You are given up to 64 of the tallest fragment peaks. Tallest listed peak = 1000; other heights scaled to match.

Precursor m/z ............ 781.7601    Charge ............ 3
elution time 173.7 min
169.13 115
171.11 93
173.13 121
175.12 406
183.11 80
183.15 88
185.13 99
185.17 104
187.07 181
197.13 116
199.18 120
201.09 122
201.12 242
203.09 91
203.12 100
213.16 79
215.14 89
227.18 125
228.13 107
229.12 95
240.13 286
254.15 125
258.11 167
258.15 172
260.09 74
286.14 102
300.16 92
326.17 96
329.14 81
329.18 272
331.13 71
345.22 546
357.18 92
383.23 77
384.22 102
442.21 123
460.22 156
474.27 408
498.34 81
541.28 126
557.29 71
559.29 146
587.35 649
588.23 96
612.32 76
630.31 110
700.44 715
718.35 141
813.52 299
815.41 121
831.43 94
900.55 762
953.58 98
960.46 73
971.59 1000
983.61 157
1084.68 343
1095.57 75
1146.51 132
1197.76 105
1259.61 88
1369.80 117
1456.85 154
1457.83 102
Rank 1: GSIAMVAGEASGDLLASLLLEGLR
Confidence: 0.99
Formula: C101H175N27O34S
Calculated mass: 2342.2515 Da
Backbone bonds with an ion: 16 of 23
From protein: Lipid-A-disaccharide synthase (lpxB, Q1LNE5)
Protein's organism: Cupriavidus metallidurans
Observed mass: 2342.258 Da
Peak assignments: 175.12 [y1+]; 345.22 [y3+]; 474.27 [y4+]; 587.35 [y5+]; 700.44 [y6+]; 813.52 [y7+]; 900.55 [y8+]; 971.59 [y9+]; 1084.68 [y10+]; 1197.76 [y11+]; 1369.80 [y13+]; 1456.85 [y14+]; 258.15 [b3+]; 329.18 [b4+]; 460.22 [b5+]; 559.29 [b6+]; 1146.51 [b13+]; 1259.61 [b14+]; 953.58 [y9-H2O+]; 240.13 [b3-H2O+]; 442.21 [b5-H2O+]; 541.28 [b6-H2O+]; 612.32 [b7-H2O+]; 171.11 [int. VA]; 173.13 [int. SI-CO]; 183.11 [int. SI-H2O]; 185.13 [int. IA]; 187.07 [int. GE]; 199.18 [int. LL-CO]; 201.09 [int. EA]; 201.12 [int. SI]; 203.09 [int. AM]; 227.18 [int. LL]; 228.13 [int. VAG]; 229.12 [int. DL]; 258.11 [int. AGE]; 260.09 [int. SGD]; 286.14 [int. GDL]; 300.16 [int. LEG]; 331.13 [int. ASGD]; 357.18 [int. VAGE]

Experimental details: organism=Cupriavidus metallidurans CH34. Recorded for this sample: medium: Tris-buffered mineral salt medium with sodium gluconate. Proteolysis: trypsin. MS2 spectra: HCD, acquired on Orbitrap Exploris 480.